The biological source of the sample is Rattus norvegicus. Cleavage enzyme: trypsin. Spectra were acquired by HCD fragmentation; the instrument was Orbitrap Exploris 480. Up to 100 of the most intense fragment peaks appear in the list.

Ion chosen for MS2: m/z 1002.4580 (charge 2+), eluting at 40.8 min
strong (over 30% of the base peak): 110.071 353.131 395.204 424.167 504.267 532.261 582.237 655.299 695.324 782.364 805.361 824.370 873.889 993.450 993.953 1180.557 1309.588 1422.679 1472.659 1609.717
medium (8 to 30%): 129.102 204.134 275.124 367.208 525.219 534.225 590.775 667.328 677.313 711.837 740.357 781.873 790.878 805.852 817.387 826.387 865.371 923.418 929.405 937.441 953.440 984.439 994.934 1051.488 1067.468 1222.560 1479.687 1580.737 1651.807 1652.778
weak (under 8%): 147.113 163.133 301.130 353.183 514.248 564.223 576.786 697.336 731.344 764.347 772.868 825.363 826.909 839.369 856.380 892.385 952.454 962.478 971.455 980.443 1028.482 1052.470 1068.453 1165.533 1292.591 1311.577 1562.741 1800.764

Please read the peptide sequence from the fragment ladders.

Precursor m/z 1002.4580 at 2+ works out to 2002.901 Da neutral mass.

The y ladder begins at 19.018 (water plus a proton) and is read from the C-terminus:
y1 147.113: +128.095 = K
y2 204.134: +57.021 = G
y3 353.131: +148.997 = C(+45.99)
y4 424.167: +71.036 = A
y5 525.219: +101.052 = T
y6 582.237: +57.018 = G
y8 824.370: +242.133 = a gap, perhaps E + L/I, or K + N
y9 937.441: +113.071 = L/I
y10 1051.488: +114.047 = N
y11 1165.533: +114.045 = N
y12 1222.560: +57.027 = G
y14 1472.659: +250.099 = a gap, perhaps S + Y
y15 1609.717: +137.058 = H
How far from the last y ion to MH+? 394.19 = an unresolved gap

With a proton (1.007) as the starting point, the b ladder from the N-terminus reads:
b? 395.204: +394.197 = an unresolved gap
b? 532.261: +137.057 = H
b? 695.324: +163.063 = Y
b? 782.364: +87.040 = S
b? 839.369: +57.005 = G
b? 1067.468: +228.099 = a gap, perhaps D + L/I, or E + V, or M + P, or N + N
b? 1180.557: +113.089 = L/I
b? 1309.588: +129.031 = E
b? 1422.679: +113.091 = L/I
b? 1479.687: +57.008 = G
b? 1580.737: +101.050 = T
b? 1800.764: +220.027 = a gap, perhaps A + C(+45.99)
MH+ less water exceeds the last b ion by 185.13, corresponding to a gap, perhaps G + K

Partial sequence: (394.197 Da)HYSGNNLELGTAC(+45.99)GK. L is written for L/I.

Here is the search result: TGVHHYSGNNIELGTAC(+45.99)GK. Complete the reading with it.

394.197: TGVH, 394.196 by calculation
Total: 2002.899 Da calculated, 2002.901 Da from the precursor.

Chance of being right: 99%
Ions assigned: b12 at 1309.588 | b6 at 695.324 | y6 at 582.237 | precursor-NH3++ at 993.953 | y16++ at 873.889 | y14 at 1472.659 | b4 at 395.204 | b5 at 532.261 | precursor-H2O++ at 993.450 | y15 at 1609.717 | y15++ at 805.361 | y3 at 353.131 | Imm-H at 110.071 | b13 at 1422.679 | y8 at 824.370 | y4 at 424.167 | b7 at 782.364 | a5 at 504.267 | b12++ at 655.299 | b11 at 1180.557 | y2 at 204.134 | b16 at 1651.807 | y5 at 525.219 | a4 at 367.208 | b15-H2O++ at 781.873 | y12 at 1222.560 | b16-H2O++ at 817.387 | b13++ at 711.837 | b14 at 1479.687 | b10 at 1067.468 | b15++ at 790.878 | b16++ at 826.387 | a6 at 667.328 | b15 at 1580.737 | int. HH at 275.124 | b9 at 953.440 | y9 at 937.441 | y1-H2O at 129.102 | b11++ at 590.775 | y17++ at 923.418 | b18++ at 929.405 | y16-NH3++ at 865.371 | b6-H2O at 677.313 | b14++ at 740.357 | y10 at 1051.488 | y1 at 147.113 | y11 at 1165.533 | b7-H2O at 764.347 | b15-H2O at 1562.741 | b5-H2O at 514.248 | b12-NH3 at 1292.591 | b8 at 839.369 | b17 at 1800.764 | b14-H2O++ at 731.344 | int. HY at 301.130 | y6-H2O at 564.223 | b17-NH3++ at 892.385